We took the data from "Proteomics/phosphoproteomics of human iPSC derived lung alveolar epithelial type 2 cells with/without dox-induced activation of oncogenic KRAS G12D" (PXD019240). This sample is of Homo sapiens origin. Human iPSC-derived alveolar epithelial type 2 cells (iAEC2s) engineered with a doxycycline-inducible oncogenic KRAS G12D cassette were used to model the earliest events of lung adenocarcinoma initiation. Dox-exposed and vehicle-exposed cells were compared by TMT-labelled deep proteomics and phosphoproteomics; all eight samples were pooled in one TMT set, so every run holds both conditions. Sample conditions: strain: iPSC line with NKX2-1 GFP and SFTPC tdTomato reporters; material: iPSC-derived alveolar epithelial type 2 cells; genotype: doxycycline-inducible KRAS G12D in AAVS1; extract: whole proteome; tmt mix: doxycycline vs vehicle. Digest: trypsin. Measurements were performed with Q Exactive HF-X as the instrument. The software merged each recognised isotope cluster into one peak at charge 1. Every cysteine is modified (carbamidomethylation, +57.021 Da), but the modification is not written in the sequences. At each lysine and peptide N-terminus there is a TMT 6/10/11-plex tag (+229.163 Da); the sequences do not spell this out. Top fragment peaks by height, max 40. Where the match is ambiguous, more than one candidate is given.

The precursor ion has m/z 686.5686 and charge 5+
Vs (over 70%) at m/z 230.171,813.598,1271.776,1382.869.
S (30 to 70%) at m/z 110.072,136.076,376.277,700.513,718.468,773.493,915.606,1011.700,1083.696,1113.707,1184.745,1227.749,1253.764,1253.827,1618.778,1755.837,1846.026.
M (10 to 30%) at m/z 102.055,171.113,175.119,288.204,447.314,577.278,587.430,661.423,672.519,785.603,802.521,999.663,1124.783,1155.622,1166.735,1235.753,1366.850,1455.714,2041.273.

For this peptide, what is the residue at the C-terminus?
Arginine, written R.

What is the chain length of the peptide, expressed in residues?
The peptide is 22 residues long.

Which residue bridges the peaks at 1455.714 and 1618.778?
A gap of 163.064 fits tyrosine (Y), residue mass 163.063.

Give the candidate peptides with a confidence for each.
  KIIPTLEEYQHYKGSDFDCELR (very strong)

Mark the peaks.
- immonium E, 102.06
- immonium H, 110.07
- immonium Y, 136.08
- y_1, 175.12
- tag ion, 230.17
- y_2, 288.20
- b_4-NH3(2+), 447.31
- y_4, 577.28
- b_1, 587.43
- a_2, 672.52
- b_2, 700.51
- a_3, 785.60
- b_3, 813.60
- b_5, 1011.70
- b_6, 1124.78
- b_7, 1253.83
- b_8, 1382.87
- y_10, 1455.71
- y_11, 1618.78
- y_12, 1755.84

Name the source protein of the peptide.
Isoform 3 of Heterogeneous nuclear ribonucleoprotein K (HNRNPK, P61978-3), residues 103 to 124.